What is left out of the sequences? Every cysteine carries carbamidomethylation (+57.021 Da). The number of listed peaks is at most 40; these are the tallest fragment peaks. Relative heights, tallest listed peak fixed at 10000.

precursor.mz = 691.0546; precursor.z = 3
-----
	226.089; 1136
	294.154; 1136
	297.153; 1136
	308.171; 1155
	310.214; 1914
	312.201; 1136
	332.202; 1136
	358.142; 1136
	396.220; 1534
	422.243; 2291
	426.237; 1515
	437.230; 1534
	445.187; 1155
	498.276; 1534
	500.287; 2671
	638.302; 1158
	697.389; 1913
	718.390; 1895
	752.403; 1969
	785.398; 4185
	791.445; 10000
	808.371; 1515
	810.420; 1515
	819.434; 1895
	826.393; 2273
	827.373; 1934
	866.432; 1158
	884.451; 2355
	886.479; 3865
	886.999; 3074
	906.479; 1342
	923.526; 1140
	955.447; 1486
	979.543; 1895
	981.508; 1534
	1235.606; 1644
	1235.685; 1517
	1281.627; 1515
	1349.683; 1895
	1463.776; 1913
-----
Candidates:
1) SIVPVLLNTDIDPYDKIR, very likely, 90%
Modified residues: none; Formula: C94H155N23O29; Theoretical neutral mass: 2070.1361 Da; Mass error: +2.8 ppm; Backbone bonds with an ion: 5 of 17; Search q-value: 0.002
Fragment ions:
-----
	226.089; 1136 ?
	294.154; 1136 ?
	297.153; 1136 ?
	308.171; 1155 ?
	310.214; 1914 int IVP
	312.201; 1136 ?
	332.202; 1136 ?
	358.142; 1136 ?
	396.220; 1534 y6++
	422.243; 2291 ?
	426.237; 1515 ?
	437.230; 1534 ?
	445.187; 1155 ?
	498.276; 1534 ?
	500.287; 2671 ?
	638.302; 1158 ?
	697.389; 1913 ?
	718.390; 1895 ?
	752.403; 1969 ?
	785.398; 4185 ?
	791.445; 10000 y6
	808.371; 1515 ?
	810.420; 1515 ?
	819.434; 1895 ?
	826.393; 2273 ?
	827.373; 1934 ?
	866.432; 1158 ?
	884.451; 2355 ?
	886.479; 3865 y15++
	886.999; 3074 ?
	906.479; 1342 y7
	923.526; 1140 ?
	955.447; 1486 ?
	979.543; 1895 ?
	981.508; 1534 ?
	1235.606; 1644 y10
	1235.685; 1517 ?
	1281.627; 1515 ?
	1349.683; 1895 y11
	1463.776; 1913 ?
-----

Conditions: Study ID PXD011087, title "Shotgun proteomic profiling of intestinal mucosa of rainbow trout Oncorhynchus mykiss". Material from Oncorhynchus mykiss was analysed. The sample: material: posterior intestinal mucosa; treatment: Yersinia ruckeri biotype 1 (CSF007-82) bath exposure; time: 3 days post exposure; extract: FASP tryptic digest. The enzyme used for digestion was trypsin. For these measurements the instrument was TripleTOF 5600.